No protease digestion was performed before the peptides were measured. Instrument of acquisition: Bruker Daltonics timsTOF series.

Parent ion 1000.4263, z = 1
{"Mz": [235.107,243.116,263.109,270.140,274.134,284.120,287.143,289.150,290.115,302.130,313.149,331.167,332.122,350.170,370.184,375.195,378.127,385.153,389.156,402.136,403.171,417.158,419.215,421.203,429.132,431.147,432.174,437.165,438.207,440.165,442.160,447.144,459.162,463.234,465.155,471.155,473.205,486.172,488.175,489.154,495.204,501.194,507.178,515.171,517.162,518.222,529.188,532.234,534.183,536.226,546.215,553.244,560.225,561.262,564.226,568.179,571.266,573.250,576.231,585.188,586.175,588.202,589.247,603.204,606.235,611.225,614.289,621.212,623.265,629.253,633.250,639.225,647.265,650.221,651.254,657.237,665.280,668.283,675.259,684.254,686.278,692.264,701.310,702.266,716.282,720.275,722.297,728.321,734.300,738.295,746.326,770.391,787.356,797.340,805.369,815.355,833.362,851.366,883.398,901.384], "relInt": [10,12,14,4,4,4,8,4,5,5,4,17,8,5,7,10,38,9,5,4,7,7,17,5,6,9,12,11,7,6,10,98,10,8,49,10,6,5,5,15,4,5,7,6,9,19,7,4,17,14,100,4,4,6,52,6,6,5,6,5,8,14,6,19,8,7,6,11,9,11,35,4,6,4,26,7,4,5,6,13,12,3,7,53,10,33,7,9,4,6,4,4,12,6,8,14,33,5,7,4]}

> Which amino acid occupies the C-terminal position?
Methionine (M).

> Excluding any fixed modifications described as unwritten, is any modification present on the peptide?
No, none to report.

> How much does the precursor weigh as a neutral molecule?
Applying (m/z − 1.00728) × 1 yields 999.419 Da.

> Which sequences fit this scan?
DFDSVSSIM
Estimated confidence: high, 99%

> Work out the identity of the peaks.
235.11  a2
274.13  int. SVS
284.12  int. DSV-H2O
302.13  int. DSV
350.17  y3
378.13  b3
437.17  a4
447.14  b4-H2O
465.16  b4
536.23  a5
546.22  b5-H2O
564.23  b5
623.27  a6
633.25  b6-H2O
651.25  b6
720.28  b7-H2O
738.30  b7
833.36  b8-H2O
851.37  b8

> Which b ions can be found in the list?
b3, b4, b5, b6, b7 and b8.